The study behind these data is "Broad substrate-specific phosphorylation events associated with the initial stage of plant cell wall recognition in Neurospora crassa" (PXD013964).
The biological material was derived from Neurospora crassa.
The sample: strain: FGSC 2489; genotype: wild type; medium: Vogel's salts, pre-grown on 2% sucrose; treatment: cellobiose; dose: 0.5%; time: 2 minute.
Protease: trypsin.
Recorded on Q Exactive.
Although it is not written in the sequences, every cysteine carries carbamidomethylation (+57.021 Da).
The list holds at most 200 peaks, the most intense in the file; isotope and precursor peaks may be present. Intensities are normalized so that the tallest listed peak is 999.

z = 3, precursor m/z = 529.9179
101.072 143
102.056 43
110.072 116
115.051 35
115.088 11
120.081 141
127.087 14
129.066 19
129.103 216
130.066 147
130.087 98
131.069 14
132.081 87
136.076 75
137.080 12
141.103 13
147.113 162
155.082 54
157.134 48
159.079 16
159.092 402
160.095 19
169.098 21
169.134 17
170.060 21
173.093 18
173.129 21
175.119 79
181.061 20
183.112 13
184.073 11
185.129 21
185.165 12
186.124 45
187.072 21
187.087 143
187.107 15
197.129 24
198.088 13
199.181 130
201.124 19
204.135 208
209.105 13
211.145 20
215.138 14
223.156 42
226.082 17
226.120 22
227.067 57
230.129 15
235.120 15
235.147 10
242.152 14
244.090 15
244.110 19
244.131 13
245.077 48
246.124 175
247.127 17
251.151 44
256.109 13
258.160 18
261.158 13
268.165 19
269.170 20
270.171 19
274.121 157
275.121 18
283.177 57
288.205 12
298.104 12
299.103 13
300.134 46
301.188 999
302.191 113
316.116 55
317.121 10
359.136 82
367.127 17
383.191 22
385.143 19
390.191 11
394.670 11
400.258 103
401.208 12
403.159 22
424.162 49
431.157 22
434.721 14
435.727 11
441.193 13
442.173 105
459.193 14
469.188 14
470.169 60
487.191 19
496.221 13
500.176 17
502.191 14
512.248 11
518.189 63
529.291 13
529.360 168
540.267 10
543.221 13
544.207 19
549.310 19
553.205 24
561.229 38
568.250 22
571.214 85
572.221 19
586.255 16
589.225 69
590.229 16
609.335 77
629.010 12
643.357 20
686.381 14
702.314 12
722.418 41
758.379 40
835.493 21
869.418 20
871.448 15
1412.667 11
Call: SWEDAIQDGWVPGK
Confidence: very strong, 99%
Modified residues: none; Elemental formula: C72H102N18O23; Precursor error: -2.9 ppm; Matched intensity: 61%; Bonds covered: 11 of 13; From protein: Ketol-acid reductoisomerase, mitochondrial (ilv-2, P38674); Protein positions: 119-132; Taxon: Neurospora crassa; Residues whose order the peaks leave open: S1-W2, G9-W10
Fragment matches: 101.072: Q immonium, 102.056: E immonium, 127.087: int PG-CO, 129.103: y1-H2O, 130.087: y1-NH3, 147.113: y1, 155.082: int PG, 157.134: int AI-CO, 159.092: W immonium, 160.095: W immonium+i, 169.134: int VP-CO, 185.129: int AI, 186.124: y2-H2O, 187.072: int DA, 187.107: y2-NH3, 197.129: int VP, 204.135: y2, 227.067: int ED-H2O, 242.152: int IQ, 244.110: int GW, 245.077: int ED, 246.124: a2, 247.127: a2+i, 256.109: b2-H2O, 274.121: b2, 283.177: y3-H2O, 298.104: int EDA-H2O, 301.188: y3, 302.191: y3+i, 316.116: int EDA, 317.121: int EDA+i, 359.136: int DGW, 400.258: y4, 403.159: b3, 431.157: int WED, 434.721: y8-H2O^2, 487.191: int QDGW, 500.176: b4-H2O, 502.191: int WEDA, 518.189: b4, 561.229: a5, 571.214: b5-H2O, 572.221: b5-H2O+i, 589.225: b5, 590.229: b5+i, 643.357: y6, 702.314: b6, 758.379: y7, 869.418: y8-NH3